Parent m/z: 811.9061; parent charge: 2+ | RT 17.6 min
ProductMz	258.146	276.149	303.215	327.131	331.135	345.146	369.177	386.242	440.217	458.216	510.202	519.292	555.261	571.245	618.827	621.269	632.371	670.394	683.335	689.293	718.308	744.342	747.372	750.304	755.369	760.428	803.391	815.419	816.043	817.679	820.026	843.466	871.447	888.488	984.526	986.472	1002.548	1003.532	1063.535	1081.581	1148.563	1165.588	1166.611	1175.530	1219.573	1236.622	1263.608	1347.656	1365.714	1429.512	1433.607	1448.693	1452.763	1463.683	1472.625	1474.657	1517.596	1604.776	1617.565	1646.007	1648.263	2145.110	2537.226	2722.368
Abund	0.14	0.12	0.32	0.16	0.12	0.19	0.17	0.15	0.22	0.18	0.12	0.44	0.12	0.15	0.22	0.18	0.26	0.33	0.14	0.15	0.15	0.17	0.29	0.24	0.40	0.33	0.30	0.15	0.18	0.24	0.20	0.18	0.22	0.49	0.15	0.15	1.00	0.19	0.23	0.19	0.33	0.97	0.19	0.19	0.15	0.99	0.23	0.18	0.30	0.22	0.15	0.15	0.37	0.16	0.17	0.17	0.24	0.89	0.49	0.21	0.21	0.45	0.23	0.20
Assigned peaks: y2 at 303.215, y4 at 519.292, y5 at 632.371, y6 at 760.428, y7 at 888.488, y8 at 1002.548, y9 at 1165.588, y10 at 1236.622, y10 2+ at 618.827, y11 at 1365.714, y11 2+ at 683.335, y12 at 1452.763, y13 2+ at 755.369, b3 at 258.146, b5 at 458.216, b6 at 621.269, b13 at 1448.693, y7-NH3 at 871.447, y8-H2O at 984.526, y9-NH3 at 1148.563, y10-NH3 at 1219.573, y11-H2O at 1347.656, b4-H2O at 369.177, b5-H2O at 440.217, b7-NH3 at 718.308, prec-NH3 2+ at 803.391, y9 iso1 at 1166.611
Putative peptide: IGSEAYNQQLSEKR
ID confidence: very high, 99%
Molecular formula: C68H111N21O25
Calculated monoisotopic mass: 1621.8060 Da
Matched intensity: 52%
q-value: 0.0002

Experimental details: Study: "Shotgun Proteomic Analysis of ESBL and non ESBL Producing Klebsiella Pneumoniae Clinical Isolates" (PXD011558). The sample under study is from Klebsiella pneumoniae subsp. pneumoniae KP5-1. Proteins reduced with DTT, alkylated with iodoacetamide and digested overnight with trypsin at 37°C; analysed by shotgun LC-MS/MS on a TripleTOF 5600. Protease for the digest: trypsin. The instrument was TripleTOF 5600.